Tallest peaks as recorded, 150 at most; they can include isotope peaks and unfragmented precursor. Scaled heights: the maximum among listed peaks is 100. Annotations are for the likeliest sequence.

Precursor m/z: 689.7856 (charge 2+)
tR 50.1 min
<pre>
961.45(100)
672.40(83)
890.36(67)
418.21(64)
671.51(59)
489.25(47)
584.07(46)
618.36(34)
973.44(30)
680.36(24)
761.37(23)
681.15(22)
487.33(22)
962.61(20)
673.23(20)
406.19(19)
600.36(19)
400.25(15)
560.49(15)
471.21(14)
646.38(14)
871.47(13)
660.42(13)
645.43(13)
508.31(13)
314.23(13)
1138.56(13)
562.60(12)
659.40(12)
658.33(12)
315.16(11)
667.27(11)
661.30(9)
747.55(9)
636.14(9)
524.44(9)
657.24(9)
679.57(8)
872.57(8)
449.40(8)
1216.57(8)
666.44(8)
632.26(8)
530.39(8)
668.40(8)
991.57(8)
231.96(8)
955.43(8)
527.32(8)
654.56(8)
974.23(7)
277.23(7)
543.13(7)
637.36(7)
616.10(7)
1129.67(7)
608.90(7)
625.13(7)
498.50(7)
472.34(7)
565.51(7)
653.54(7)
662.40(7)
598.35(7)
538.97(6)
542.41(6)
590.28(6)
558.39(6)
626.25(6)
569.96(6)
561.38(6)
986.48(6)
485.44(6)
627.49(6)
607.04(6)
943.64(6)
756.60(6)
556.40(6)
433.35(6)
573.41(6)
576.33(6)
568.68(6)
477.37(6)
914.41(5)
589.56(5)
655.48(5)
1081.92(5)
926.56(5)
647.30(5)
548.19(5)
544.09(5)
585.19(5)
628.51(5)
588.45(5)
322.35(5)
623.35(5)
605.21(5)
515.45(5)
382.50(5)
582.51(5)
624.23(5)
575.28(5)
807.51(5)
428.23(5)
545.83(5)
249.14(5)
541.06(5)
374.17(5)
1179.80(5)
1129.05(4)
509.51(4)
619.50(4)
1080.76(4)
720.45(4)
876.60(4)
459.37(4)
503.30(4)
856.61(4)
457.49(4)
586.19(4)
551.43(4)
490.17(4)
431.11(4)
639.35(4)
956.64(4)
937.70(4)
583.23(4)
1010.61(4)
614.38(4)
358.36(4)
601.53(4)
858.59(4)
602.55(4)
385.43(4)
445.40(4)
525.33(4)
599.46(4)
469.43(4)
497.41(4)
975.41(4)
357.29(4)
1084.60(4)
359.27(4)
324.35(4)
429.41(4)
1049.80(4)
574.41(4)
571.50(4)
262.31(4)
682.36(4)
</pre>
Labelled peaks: 249.14 -> a2, 277.23 -> b2, 400.25 -> y5-H2O, 406.19 -> b3, 418.21 -> y5, 471.21 -> y6-H2O, 489.25 -> y6, 490.17 -> y6 isotope, 503.30 -> b4, 618.36 -> y7, 619.50 -> y7 isotope, 632.26 -> b5, 761.37 -> b6, 890.36 -> b7, 955.43 -> y10-H2O, 961.45 -> b8, 962.61 -> b8 isotope, 973.44 -> y10, 1216.57 -> b11
Putative peptide: FEEPEEEAPASGS
Assignment confidence: 99%
PTMs: none
Calculated mass: 1377.5572 Da
From protein: Transcription elongation factor GreA (greA, Q1D6X1)
Measured neutral mass: 1377.557 Da
Order taken from the database: F1-E2, P9-S11, G12-S13

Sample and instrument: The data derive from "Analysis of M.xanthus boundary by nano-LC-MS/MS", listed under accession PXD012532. The sample was sourced from Myxococcus xanthus DK 1622. Experimental condition: strain: DK1622; material: colony cells from interaction zone; medium: CTT agar (1.5%); pairing: wild type with wild type (non-boundary); genotype: wild type. Peptides were generated by digestion with trypsin. Measured on LTQ Orbitrap Velos (CID). MS2 resolution: low (0.5 m/z tolerance).